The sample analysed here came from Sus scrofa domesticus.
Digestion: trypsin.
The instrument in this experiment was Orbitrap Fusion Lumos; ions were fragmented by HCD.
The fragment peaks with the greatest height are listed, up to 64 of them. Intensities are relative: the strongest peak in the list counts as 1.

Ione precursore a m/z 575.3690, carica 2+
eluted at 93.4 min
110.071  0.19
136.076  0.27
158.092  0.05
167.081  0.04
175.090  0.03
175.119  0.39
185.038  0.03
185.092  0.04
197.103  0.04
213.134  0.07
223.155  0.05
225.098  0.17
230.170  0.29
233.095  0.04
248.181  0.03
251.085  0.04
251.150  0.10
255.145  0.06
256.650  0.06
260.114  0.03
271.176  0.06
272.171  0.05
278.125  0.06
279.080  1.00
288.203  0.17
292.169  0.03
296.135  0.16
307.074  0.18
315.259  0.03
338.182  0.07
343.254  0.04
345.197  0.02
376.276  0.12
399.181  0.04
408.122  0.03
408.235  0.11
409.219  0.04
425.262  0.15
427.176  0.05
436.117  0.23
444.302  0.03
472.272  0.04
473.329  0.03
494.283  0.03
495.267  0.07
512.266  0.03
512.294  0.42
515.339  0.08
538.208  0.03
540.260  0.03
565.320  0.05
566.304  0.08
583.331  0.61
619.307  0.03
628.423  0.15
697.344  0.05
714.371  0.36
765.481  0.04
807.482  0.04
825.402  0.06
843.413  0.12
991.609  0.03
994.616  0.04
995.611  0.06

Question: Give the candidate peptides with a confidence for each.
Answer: [TMT6plex]-ITALHLPR (prob. 99%)

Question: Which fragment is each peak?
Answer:
* 110.071 = imm. H
* 158.092 = y_1-NH3+
* 175.119 = y_1+
* 230.170 = cleaved tag
* 255.145 = y_2-NH3+
* 272.171 = y_2+
* 315.259 = a_1+
* 343.254 = b_1+
* 444.302 = b_2+
* 515.339 = b_3+
* 628.423 = b_4+
* 765.481 = b_5+
* 807.482 = y_7+